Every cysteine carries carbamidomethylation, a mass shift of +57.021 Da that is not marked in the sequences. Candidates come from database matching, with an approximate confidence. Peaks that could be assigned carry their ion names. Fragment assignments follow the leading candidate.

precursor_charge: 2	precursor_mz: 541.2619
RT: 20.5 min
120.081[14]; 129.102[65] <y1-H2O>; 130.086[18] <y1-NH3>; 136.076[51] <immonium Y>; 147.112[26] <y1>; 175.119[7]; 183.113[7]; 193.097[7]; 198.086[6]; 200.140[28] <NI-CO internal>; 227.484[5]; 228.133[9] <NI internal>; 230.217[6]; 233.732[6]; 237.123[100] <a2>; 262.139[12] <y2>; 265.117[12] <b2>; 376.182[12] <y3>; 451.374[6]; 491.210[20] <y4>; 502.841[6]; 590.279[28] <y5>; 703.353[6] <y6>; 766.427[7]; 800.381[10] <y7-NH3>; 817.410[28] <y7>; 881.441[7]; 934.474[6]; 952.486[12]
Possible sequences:
- TYNIVDNDK (prob. 99%)
Elemental formula: C46H72N12O18 | Calculated mass: 1080.5088 Da | Mass error: +0.5 ppm | Matched intensity: 81% | Bonds covered: 7 of 8 | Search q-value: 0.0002

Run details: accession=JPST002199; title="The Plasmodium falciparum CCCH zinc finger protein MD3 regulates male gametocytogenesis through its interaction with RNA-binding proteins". Recorded for this sample: organism: Plasmodium falciparum. Peptides were produced with trypsin as the protease. Fragmentation by HCD.